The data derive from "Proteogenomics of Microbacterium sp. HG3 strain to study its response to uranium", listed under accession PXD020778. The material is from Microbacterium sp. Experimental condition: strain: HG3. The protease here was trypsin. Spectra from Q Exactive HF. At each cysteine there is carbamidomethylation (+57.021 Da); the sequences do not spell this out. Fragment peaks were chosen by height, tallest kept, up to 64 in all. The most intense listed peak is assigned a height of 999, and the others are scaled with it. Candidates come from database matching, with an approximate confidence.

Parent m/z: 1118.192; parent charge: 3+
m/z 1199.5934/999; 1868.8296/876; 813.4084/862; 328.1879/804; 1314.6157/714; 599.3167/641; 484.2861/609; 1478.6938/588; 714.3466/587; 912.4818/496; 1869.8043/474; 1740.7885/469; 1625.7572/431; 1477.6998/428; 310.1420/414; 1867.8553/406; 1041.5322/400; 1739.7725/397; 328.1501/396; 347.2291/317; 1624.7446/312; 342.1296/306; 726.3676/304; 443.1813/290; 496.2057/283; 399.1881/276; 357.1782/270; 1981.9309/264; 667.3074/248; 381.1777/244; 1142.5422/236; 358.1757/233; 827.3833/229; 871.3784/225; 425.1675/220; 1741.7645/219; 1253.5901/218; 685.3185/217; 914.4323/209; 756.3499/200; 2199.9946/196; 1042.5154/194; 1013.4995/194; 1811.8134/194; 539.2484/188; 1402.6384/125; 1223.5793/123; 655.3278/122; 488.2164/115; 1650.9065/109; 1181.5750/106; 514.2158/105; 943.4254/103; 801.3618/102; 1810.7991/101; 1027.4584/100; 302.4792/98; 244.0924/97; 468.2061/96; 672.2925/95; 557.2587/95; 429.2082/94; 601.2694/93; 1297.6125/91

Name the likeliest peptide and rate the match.
IVDPETASAQAASMLGADFYDGTEVVDDHTVK
Probability: 99%

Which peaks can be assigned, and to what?
244.0924 int(GAD), 310.1420 int(PET-H2O), 328.1501 int(PET), 328.1879 b3, 342.1296 int(DPE), 347.2291 y3, 357.1782 int(LGAD), 358.1757 int(ASAQ), 399.1881 int(PETA), 443.1813 int(DPET), 484.2861 y4, 557.2587 int(PETASA), 599.3167 y5, 655.3278 b6, 714.3466 y6, 726.3676 b7, 813.4084 b8, 912.4818 y8, 1041.5322 y9, 1181.5750 y11-H2O, 1199.5934 y11, 1223.5793 b13-H2O, 1297.6125 y12-NH3, 1314.6157 y12, 1477.6998 y13, 1478.6938 y13 isotope, 1624.7446 y14, 1625.7572 y14 isotope, 1739.7725 y15, 1740.7885 y15 isotope, 1810.7991 y16, 1811.8134 y16 isotope, 1867.8553 y17

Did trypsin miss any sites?
Missed sites: 0.

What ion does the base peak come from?
m/z 1199.5934 is y11: the last 11 residues (GTEVVDDHTVK), charge 1+.

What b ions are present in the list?
b3, b6, b7 and b8.

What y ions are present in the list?
y3, y4, y5, y6, y8, y9, y11, y12, y13, y14, y15, y16 and y17.